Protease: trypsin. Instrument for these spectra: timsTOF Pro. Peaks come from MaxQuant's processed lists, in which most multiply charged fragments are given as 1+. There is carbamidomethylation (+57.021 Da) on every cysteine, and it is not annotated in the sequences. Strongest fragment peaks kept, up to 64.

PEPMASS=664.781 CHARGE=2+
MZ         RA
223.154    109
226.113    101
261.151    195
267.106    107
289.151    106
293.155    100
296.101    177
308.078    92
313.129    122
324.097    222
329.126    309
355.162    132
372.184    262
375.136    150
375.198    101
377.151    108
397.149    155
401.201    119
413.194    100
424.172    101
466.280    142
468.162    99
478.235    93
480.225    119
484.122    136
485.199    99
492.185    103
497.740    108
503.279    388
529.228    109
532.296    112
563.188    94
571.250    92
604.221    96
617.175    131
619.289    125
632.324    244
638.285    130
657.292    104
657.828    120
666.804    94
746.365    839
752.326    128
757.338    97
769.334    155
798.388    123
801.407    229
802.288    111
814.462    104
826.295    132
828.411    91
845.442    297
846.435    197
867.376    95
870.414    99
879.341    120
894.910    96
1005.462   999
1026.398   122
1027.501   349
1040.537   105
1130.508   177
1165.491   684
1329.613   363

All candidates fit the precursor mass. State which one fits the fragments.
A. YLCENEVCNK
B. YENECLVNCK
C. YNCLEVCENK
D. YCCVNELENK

Answer: D

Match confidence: secure
Fragment ions: {"261.151": "y2", "503.279": "y4", "632.324": "y5", "746.365": "y6", "845.442": "y7", "1005.462": "y8", "1165.491": "y9", "324.097": "b2", "826.295": "b6", "372.184": "y3-H2O", "828.411": "y7-NH3", "296.101": "a2"}